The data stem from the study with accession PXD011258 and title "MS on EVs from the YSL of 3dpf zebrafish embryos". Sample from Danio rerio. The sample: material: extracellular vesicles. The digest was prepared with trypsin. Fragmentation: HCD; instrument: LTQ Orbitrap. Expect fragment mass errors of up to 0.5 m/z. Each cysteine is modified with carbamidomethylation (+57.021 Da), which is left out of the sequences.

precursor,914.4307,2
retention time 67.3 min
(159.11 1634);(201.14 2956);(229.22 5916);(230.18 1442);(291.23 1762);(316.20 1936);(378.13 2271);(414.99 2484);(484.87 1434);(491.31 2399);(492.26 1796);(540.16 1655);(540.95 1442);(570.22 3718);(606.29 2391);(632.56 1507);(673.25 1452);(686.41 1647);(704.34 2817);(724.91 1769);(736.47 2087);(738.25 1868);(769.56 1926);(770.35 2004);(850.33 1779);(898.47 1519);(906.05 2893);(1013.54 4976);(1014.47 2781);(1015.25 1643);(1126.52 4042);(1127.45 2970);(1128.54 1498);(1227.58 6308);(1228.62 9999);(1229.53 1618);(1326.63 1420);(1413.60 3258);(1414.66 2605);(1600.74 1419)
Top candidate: VEGESVTLDQ[+0.9840]YDISGSK
Certainty: probable, 95%
Modifications: deamidation on Q10 | Chemical formula: C77H122N18O33 | Monoisotopic mass: 1826.8422 Da | Intensity explained: 50% | Backbone bonds with an ion: 12 of 16 | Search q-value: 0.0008 | Species: Danio rerio
Annotation: 201.14 a2; 229.22 b2; 291.23 y3; 378.13 y4; 414.99 b4; 491.31 y5; 606.29 y6; 769.56 y7; 898.47 y8; 1013.54 y9; 1014.47 y9 isotope; 1126.52 y10; 1127.45 y10 isotope; 1227.58 y11; 1326.63 y12; 1413.60 y13; 1414.66 y13 isotope